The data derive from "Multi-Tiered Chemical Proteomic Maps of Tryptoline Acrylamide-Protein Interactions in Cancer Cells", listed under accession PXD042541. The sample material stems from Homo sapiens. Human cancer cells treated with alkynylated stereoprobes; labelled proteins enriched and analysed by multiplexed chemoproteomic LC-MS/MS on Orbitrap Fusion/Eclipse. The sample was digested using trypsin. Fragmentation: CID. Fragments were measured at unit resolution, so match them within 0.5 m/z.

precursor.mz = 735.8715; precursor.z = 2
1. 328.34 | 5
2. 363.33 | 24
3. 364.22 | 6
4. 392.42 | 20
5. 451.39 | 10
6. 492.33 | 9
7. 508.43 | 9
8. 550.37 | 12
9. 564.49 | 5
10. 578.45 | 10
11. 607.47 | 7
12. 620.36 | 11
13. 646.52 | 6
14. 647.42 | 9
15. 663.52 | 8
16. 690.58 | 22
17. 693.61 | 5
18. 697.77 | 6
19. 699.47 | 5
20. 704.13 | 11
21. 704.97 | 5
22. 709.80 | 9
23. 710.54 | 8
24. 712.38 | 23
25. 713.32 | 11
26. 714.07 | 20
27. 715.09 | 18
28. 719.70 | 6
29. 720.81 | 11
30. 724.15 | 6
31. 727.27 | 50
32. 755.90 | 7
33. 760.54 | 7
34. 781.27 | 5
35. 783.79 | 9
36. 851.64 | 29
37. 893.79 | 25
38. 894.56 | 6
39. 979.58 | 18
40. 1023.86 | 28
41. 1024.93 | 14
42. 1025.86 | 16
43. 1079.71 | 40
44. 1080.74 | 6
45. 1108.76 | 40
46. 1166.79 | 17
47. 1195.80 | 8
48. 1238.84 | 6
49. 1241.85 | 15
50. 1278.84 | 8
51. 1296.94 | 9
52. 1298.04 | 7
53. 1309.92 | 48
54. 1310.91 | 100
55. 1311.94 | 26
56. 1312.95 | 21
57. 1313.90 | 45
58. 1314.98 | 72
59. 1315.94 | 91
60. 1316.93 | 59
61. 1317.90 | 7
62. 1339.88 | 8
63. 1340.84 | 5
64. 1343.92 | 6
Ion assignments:
363.33,y3
492.33,y4
620.36,y5
1079.71,y8
392.42,b1
578.45,b2
851.64,b4
979.58,b5
1108.76,b6
1195.80,b7
1296.94,b8
1278.84,b8-H2O
550.37,a2
710.54,a3
727.27,parent-H2O^2+
364.22,y3 13C
1298.04,b8 13C
Best candidate: [+304.2071]-SWC[+57.0215]IQESTR
Confidence: 99%
Competing matches: nothing close
Mods: a TMTpro tag on the N-terminus and carbamidomethylation on C3 | Formula: C56[13C]7H100N16[15N]2O20S | Mass error: +1.8 ppm | Share of listed intensity explained: 26% | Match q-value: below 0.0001 | Residues whose order the peaks leave open: C3-I4